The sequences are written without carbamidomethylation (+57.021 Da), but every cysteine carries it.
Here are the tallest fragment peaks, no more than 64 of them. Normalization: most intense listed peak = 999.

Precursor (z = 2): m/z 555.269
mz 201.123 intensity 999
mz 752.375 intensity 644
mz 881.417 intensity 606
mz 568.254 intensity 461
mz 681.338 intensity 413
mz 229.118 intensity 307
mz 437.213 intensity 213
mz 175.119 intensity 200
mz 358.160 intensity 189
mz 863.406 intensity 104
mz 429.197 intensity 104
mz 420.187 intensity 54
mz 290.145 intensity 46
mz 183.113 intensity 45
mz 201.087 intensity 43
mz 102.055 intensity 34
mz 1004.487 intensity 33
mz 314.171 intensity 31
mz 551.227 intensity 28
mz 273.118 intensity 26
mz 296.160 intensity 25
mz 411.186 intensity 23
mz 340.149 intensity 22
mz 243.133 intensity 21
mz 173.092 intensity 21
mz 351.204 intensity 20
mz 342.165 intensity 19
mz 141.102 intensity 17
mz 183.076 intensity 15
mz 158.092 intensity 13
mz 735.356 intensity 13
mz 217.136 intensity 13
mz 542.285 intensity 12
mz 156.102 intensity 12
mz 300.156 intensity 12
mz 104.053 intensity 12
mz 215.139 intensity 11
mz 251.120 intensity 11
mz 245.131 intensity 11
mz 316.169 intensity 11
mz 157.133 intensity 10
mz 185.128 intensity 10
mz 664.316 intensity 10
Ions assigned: 175.119 = y1 +R, 290.145 = y2 +D, 437.213 = y3 +F, 568.254 = y4 +M, 681.338 = y5 +L, 752.375 = y6 +A, 881.417 = y7 +E, 229.118 = b2 +DL, 358.160 = b3 +E, 429.197 = b4 +A, 542.285 = b5 +L, 158.092 = y1-NH3, 273.118 = y2-NH3, 420.187 = y3-NH3, 551.227 = y4-NH3, 664.316 = y5-NH3, 863.406 = y7-H2O, 340.149 = b3-H2O, 411.186 = b4-H2O, 201.123 = a2, 157.133 = int(AL-CO), 173.092 = int(EA-CO), 183.076 = int(EA-H2O), 185.128 = int(AL), 201.087 = int(EA), 215.139 = int(LE-CO), 217.136 = int(LM-CO), 243.133 = int(LE), 245.131 = int(LM), 296.160 = int(LEA-H2O), 314.171 = int(LEA), 316.169 = int(ALM), 102.055 = imm E, 104.053 = imm M
Peptide candidates:
  DLEALMFDR - 0.99
Mods: none | Elemental formula: C48H76N12O16S | Share of listed intensity explained: 96% | Backbone bonds with an ion: 7 of 8 | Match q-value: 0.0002 | Measured neutral mass: 1108.523 Da | Residues the ladder does not order: D1-L2

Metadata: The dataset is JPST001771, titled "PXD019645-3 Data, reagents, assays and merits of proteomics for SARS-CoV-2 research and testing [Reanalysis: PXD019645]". The sample: material: cells. Cleaved with trypsin. Source instrument: Orbitrap Fusion Lumos.